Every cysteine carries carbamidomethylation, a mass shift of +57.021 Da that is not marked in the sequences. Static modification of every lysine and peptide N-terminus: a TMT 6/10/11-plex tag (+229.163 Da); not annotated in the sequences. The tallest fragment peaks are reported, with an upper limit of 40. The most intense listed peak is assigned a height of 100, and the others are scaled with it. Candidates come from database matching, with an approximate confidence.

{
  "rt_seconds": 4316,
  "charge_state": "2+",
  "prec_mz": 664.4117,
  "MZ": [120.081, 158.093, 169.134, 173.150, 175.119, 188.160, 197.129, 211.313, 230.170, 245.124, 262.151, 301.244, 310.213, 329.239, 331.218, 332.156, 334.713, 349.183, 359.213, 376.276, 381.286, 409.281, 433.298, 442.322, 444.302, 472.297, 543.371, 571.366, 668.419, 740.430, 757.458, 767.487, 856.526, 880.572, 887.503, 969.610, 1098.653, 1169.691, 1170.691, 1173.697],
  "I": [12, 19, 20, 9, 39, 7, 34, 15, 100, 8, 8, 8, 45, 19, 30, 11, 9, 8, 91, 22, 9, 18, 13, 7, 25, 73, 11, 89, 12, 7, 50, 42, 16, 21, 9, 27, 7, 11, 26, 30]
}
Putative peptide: EIVPVLVSSR
Probability correct: 0.99
Modifications: only the fixed ones
Molecular formula: C57[13C]4H107N14[15N]O17
Share of listed intensity explained: 79%
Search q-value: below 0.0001
Precursor neutral mass: 1326.809 Da
Order not shown by the fragments: none
Peaks accounted for:
158.093 y1-NH3
169.134 internal VP-CO
175.119 y1
197.129 internal VP
230.170 cleaved tag
245.124 y2-NH3
262.151 y2
310.213 internal IVP
331.218 a1
332.156 y3-NH3
349.183 y3
359.213 b1
409.281 internal IVPV
444.302 a2
472.297 b2
543.371 a3
571.366 b3
668.419 b4
740.430 y7-NH3
757.458 y7
767.487 b5
856.526 y8
880.572 b6
969.610 y9

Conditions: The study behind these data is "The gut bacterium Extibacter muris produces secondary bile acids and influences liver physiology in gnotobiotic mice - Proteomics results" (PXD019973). The sample under study is from Mus musculus. Sample conditions: material: liver. Proteolytic enzyme: trypsin. MS instrument: Q Exactive HF.